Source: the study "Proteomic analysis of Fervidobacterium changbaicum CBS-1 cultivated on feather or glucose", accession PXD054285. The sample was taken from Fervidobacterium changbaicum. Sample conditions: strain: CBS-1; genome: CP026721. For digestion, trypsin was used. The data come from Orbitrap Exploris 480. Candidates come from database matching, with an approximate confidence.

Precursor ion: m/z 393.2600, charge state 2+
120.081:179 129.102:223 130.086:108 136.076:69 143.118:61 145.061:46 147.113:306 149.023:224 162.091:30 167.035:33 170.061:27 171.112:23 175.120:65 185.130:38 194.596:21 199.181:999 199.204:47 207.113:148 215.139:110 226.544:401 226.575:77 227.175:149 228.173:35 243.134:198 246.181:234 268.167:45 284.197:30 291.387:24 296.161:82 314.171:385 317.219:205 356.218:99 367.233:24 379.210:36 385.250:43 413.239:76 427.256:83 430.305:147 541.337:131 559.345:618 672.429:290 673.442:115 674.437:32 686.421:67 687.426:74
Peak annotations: 147.11 = y1 +K, 246.18 = y2 +V, 317.22 = y3 +A, 430.31 = y4 +L, 559.35 = y5 +E, 672.43 = y6 +I, 227.18 = b2 +LI, 356.22 = b3 +E, 129.10 = y1-H2O, 130.09 = y1-NH3, 541.34 = y5-H2O, 199.18 = a2, 143.12 = int. AV-CO, 171.11 = int. AV, 185.13 = int. LA, 215.14 = int. IE-CO, 243.13 = int. IE, 284.20 = int. LAV, 296.16 = int. ELA-H2O, 314.17 = int. ELA, 413.24 = int. ELAV, 427.26 = int. IELA
Possible sequences:
1. LIELAVK (prob. 95%)
2. LLEIGIK (prob. 5%)
The fragments do not clearly separate these candidates.
Modified residues: none; Chemical formula: C37H68N8O10; Calculated mass: 784.5058 Da; Precursor mass error: -0.5 ppm; Bonds covered: 6 of 6; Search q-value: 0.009; Source protein: Large ribosomal subunit protein uL13 (rplM, A0ABX5QTZ7); Position in protein: 104-110; Species: Fervidobacterium changbaicum; Precursor neutral mass: 784.505 Da